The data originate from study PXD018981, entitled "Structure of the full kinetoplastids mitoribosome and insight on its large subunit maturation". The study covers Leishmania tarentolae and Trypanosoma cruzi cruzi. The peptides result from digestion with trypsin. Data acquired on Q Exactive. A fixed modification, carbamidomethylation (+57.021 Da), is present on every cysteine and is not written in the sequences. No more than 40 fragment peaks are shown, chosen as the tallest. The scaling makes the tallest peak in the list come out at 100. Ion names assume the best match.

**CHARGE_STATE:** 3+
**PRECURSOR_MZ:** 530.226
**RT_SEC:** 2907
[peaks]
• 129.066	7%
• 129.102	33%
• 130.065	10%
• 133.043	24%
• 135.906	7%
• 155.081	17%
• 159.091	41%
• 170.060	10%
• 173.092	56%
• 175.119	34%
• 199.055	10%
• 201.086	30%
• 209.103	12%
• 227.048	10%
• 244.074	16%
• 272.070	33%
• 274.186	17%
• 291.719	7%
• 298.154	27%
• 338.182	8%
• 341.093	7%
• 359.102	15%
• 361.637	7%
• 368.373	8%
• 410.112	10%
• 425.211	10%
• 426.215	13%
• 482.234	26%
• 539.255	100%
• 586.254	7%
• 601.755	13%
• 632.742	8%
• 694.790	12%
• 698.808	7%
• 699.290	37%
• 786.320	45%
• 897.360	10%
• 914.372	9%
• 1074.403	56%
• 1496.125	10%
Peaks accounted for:
ion	m/z
y1+	175.119
y2+	338.182
y3+	425.211
y4+	482.234
y5+	539.255
y6+	699.290
y7+	786.320
y8+	914.372
y9+	1074.403
y10++	601.755
y11++	694.790
b2+	201.086
y8-NH3+	897.360
a2+	173.092
imm. C(cam)	133.043
imm. W	159.091
ID: AEWKCQSCGGSYR
Chance of being right: 0.99
Modifications: only the fixed ones
Monoisotopic mass: 1587.6558 Da
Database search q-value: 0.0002
Source protein: Treble clef zinc finger domain-containing protein (C3747_2g119, A0A2V2XL05)
Location: 171-183
Observed mass: 1587.656 Da
Residues the ladder does not order: A1-E2